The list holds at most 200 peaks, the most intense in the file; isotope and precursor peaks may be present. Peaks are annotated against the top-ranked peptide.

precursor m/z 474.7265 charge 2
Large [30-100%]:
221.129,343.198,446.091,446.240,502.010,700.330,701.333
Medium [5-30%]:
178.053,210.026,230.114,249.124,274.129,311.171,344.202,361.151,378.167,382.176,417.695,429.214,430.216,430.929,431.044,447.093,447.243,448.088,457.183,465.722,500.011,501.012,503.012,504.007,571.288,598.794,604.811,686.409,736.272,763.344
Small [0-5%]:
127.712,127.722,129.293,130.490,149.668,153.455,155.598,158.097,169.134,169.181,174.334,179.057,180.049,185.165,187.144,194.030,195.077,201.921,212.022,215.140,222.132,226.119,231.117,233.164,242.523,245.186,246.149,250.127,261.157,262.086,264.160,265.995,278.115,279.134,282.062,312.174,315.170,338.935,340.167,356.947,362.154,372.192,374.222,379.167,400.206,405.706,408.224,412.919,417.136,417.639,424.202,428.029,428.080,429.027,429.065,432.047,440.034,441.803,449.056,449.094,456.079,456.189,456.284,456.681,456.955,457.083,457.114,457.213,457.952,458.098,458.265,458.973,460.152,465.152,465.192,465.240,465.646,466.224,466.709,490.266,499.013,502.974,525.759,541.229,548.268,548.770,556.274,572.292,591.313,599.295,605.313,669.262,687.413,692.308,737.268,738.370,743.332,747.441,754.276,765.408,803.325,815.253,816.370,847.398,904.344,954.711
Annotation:
221.129,a2+
222.132,a2+ 13C
249.124,b2+
250.127,b2+ 13C
261.157,y2+
378.167,b3+
379.167,b3+ 13C
408.224,y3+
424.202,y6++
465.722,p-H2O++
466.224,p-H2O++ 13C
541.229,b4+
571.288,y4+
572.292,y4+ 13C
700.330,y5+
701.333,y5+ 13C
847.398,y6+
Best hit: TFEYFNK
Confidence in the match: almost certain
Mods: none
Calculated mass: 947.4389 Da
Precursor mass error: -0.5 ppm
Share of listed intensity explained: 31%
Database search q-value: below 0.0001
Order not fixed by the main ion series: N6-K7

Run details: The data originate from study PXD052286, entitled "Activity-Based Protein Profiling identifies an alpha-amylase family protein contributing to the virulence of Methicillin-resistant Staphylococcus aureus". The sample material stems from Staphylococcus aureus. Sample conditions: strain: USA300 JE2; material: cells; medium: tryptic soy agar with 100 mM MgCl2; time: 24 h growth; extract: streptavidin enrichment of probe-labelled proteins. The protease here was trypsin. Fragmentation: CID; instrument: LTQ Orbitrap.